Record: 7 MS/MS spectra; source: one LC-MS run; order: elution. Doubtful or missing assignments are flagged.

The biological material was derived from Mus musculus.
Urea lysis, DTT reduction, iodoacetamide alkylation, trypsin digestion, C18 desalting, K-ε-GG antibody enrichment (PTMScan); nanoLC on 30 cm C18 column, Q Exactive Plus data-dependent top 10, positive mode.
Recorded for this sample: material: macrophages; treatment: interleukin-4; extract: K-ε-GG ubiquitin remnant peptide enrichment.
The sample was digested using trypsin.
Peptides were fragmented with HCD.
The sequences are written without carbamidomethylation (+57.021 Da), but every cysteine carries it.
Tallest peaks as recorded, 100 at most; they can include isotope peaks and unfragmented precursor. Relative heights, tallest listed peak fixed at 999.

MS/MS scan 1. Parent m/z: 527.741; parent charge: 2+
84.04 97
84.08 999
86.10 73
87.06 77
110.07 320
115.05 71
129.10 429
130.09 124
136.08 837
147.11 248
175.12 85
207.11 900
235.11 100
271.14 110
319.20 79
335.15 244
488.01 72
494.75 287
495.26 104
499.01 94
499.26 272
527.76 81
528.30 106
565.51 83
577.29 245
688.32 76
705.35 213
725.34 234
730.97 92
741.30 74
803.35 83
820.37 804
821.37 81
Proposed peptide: AYDQK(gg)CR 99%
Explained peaks: 175.12: y(1) | 335.15: y(2) | 577.29: y(3) | 705.35: y(4) | 820.37: y(5) | 235.11: b(2) | 688.32: y(4)-NH3 | 803.35: y(5)-NH3 | 207.11: a(2) | 84.04: Q-NH3 immonium | 136.08: Y immonium | 821.37: y(5) isotope

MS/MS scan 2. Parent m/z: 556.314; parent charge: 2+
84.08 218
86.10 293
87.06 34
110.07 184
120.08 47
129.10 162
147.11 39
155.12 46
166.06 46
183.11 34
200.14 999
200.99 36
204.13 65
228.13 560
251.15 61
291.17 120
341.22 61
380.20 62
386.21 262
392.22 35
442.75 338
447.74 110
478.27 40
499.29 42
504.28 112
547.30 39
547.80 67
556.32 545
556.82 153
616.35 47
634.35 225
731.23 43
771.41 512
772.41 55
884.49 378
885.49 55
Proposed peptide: NIIHK(gg)TSGK 99%
Explained peaks: 147.11: y(1) | 204.13: y(2) | 291.17: y(3) | 392.22: y(4) | 634.35: y(5) | 771.41: y(6) | 386.21: y(6)^2 | 884.49: y(7) | 442.75: y(7)^2 | 499.29: y(8)^2 | 228.13: b(2) | 341.22: b(3) | 478.27: b(4) | 129.10: y(1)-H2O | 616.35: y(5)-H2O | 87.06: a(1) | 200.14: a(2) | 547.30: parent-H2O^2 | 547.80: parent-NH3^2 | 556.32: parent^2 | 251.15: IH internal | 380.20: HK(gg) internal | 84.08: K-NH3 immonium | 86.10: L/I immonium | 110.07: H immonium | 556.82: parent^2 isotope | 772.41: y(6) isotope | 885.49: y(7) isotope

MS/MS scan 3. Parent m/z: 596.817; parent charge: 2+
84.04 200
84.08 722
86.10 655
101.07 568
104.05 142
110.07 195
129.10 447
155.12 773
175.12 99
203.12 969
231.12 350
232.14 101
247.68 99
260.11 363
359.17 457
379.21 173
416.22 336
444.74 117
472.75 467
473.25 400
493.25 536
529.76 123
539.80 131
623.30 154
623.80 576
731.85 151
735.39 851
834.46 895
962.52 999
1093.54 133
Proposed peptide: VMQVK(gg)NFGR 99%
Explained peaks: 175.12: y(1) | 232.14: y(2) | 379.21: y(3) | 493.25: y(4) | 735.39: y(5) | 834.46: y(6) | 962.52: y(7) | 1093.54: y(8) | 231.12: b(2) | 359.17: b(3) | 473.25: y(7)-NH3^2 | 203.12: a(2) | 260.11: MQ internal | 84.04: Q-NH3 immonium | 101.07: Q immonium | 104.05: M immonium

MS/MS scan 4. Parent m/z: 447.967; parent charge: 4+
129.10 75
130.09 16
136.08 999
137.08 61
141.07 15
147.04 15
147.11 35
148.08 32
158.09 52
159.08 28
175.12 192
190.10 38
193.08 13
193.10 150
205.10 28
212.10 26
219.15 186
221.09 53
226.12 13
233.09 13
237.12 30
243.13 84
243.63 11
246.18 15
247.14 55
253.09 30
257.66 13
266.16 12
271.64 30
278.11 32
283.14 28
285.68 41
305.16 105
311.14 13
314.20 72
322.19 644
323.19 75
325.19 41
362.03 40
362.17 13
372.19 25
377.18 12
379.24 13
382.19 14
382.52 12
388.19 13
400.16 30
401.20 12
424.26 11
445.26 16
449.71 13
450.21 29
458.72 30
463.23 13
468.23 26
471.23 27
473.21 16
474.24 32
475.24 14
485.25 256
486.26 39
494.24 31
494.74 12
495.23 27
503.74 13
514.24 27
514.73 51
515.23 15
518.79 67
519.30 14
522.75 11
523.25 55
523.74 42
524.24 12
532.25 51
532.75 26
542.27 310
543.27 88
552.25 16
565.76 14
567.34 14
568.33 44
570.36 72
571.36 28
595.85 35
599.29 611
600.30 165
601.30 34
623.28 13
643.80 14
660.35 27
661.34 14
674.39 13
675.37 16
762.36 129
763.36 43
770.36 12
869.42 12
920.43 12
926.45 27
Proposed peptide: VFDHK(gg)QGTYGGYFR 99%
Explained peaks: 175.12: y(1) | 322.19: y(2) | 485.25: y(3) | 243.13: y(3)^2 | 542.27: y(4) | 271.64: y(4)^2 | 599.29: y(5) | 762.36: y(6) | 920.43: y(8) | 247.14: b(2) | 362.17: b(3) | 869.42: b(6) | 926.45: b(7) | 158.09: y(1)-NH3 | 305.16: y(2)-NH3 | 468.23: y(3)-NH3 | 643.80: b(11)-H2O^2 | 219.15: a(2) | 141.07: GT-H2O internal | 159.08: GT internal | 193.10: YG-CO internal | 221.09: YG internal | 253.09: DH internal | 278.11: YGG internal | 283.14: YF-CO internal | 311.14: YF internal | 400.16: FDH internal | 495.23: DHK(gg) internal | 136.08: Y immonium | 137.08: Y immonium isotope | 243.63: y(3)^2 isotope | 323.19: y(2) isotope | 486.26: y(3) isotope | 543.27: y(4) isotope | 600.30: y(5) isotope | 601.30: y(5) 2nd isotope | 763.36: y(6) isotope

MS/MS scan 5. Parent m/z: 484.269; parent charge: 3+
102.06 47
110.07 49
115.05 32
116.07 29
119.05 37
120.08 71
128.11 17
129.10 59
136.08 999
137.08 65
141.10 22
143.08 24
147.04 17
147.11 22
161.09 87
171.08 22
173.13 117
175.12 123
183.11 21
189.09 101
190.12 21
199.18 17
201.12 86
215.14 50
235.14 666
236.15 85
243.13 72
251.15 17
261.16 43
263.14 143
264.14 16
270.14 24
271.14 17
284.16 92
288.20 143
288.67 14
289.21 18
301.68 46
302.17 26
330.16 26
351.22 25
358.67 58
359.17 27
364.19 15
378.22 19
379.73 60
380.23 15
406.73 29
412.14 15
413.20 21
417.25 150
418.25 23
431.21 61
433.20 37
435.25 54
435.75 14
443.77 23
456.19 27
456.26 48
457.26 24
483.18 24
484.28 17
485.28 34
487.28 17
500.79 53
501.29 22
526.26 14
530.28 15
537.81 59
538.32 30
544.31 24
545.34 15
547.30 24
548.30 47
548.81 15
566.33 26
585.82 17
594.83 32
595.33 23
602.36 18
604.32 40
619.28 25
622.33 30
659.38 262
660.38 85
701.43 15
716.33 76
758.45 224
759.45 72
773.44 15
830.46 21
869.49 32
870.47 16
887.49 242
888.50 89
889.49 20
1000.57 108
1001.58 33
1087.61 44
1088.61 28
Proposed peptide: YVTSLEVK(gg)ELR 99%
Explained peaks: 175.12: y(1) | 288.20: y(2) | 417.25: y(3) | 659.38: y(4) | 758.45: y(5) | 379.73: y(5)^2 | 887.49: y(6) | 1000.57: y(7) | 500.79: y(7)^2 | 1087.61: y(8) | 544.31: y(8)^2 | 594.83: y(9)^2 | 263.14: b(2) | 364.19: b(3) | 870.47: y(6)-NH3 | 435.25: y(6)-H2O^2 | 585.82: y(9)-H2O^2 | 433.20: b(4)-H2O | 235.14: a(2) | 161.09: TS-CO internal | 171.08: TS-H2O internal | 173.13: VT-CO internal | 183.11: VT-H2O internal | 189.09: TS internal | 201.12: VT internal | 215.14: LE-CO internal | 243.13: LE internal | 431.21: TSLE internal | 102.06: E immonium | 136.08: Y immonium | 137.08: Y immonium isotope | 236.15: a(2) isotope | 264.14: b(2) isotope | 289.21: y(2) isotope | 380.23: y(5)^2 isotope | 418.25: y(3) isotope | 435.75: y(6)-H2O^2 isotope | 501.29: y(7)^2 isotope | 595.33: y(9)^2 isotope | 660.38: y(4) isotope | 759.45: y(5) isotope | 888.50: y(6) isotope | 1001.58: y(7) isotope | 1088.61: y(8) isotope

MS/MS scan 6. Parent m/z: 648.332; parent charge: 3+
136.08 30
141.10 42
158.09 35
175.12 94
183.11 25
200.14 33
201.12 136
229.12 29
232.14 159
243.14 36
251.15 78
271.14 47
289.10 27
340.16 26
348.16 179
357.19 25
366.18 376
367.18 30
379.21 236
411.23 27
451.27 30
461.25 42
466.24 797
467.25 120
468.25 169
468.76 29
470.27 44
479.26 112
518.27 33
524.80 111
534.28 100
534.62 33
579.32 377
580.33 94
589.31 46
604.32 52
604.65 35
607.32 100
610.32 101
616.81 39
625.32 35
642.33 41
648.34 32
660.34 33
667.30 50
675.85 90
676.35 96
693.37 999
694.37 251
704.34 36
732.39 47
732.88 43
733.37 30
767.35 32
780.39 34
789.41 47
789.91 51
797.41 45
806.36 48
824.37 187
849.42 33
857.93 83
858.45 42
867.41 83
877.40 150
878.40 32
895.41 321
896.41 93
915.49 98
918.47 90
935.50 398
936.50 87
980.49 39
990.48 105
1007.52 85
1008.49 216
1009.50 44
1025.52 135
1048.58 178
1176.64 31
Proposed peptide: EVHLGACGALK(gg)NISFGR 99%
Explained peaks: 175.12: y(1) | 232.14: y(2) | 379.21: y(3) | 466.24: y(4) | 579.32: y(5) | 693.37: y(6) | 935.50: y(7) | 468.25: y(7)^2 | 1048.58: y(8) | 524.80: y(8)^2 | 1176.64: y(10) | 789.41: y(14)^2 | 857.93: y(15)^2 | 229.12: b(2) | 366.18: b(3) | 479.26: b(4) | 607.32: b(6) | 767.35: b(7) | 824.37: b(8) | 895.41: b(9) | 1008.49: b(10) | 158.09: y(1)-NH3 | 918.47: y(7)-NH3 | 849.42: y(15)-NH3^2 | 348.16: b(3)-H2O | 461.25: b(4)-H2O | 518.27: b(5)-H2O | 589.31: b(6)-H2O | 806.36: b(8)-H2O | 877.40: b(9)-H2O | 990.48: b(10)-H2O | 616.81: b(11)-H2O^2 | 201.12: a(2) | 451.27: a(4) | 867.41: a(9) | 980.49: a(10) | 642.33: parent-H2O^3 | 648.34: parent^3 | 251.15: HL internal | 289.10: GAC internal | 357.19: K(gg)N internal | 470.27: LK(gg)N internal | 367.18: b(3) isotope | 467.25: y(4) isotope | 468.76: y(7)^2 isotope | 580.33: y(5) isotope | 694.37: y(6) isotope | 789.91: y(14)^2 isotope | 878.40: b(9)-H2O isotope | 896.41: b(9) isotope | 936.50: y(7) isotope | 1009.50: b(10) isotope

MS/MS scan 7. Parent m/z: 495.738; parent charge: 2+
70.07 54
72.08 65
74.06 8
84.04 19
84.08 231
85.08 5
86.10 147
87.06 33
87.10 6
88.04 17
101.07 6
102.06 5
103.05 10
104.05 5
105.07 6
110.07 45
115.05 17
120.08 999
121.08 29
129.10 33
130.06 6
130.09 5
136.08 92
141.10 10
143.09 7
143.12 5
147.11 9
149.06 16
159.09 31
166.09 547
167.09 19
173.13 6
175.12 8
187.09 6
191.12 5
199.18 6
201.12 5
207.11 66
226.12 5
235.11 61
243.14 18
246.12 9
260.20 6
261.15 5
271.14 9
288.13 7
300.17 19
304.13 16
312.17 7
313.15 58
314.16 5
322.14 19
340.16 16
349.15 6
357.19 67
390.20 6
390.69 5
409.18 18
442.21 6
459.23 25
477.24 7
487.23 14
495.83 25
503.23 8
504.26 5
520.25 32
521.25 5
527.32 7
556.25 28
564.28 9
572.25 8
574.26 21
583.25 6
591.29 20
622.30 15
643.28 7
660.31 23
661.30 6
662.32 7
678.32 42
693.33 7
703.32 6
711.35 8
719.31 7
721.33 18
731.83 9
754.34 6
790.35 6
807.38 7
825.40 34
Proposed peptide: QYSGK(gg)FF 70%
Explained peaks: 166.09: y(1) | 313.15: y(2) | 678.32: b(5) | 825.40: b(6) | 660.31: b(5)-H2O | 661.30: b(5)-NH3 | 807.38: b(6)-H2O | 101.07: a(1) | 487.23: parent-NH3^2 | 300.17: GK(gg) internal | 84.04: Q-NH3 immonium | 120.08: F immonium | 136.08: Y immonium | 121.08: F immonium isotope | 167.09: y(1) isotope | 314.16: y(2) isotope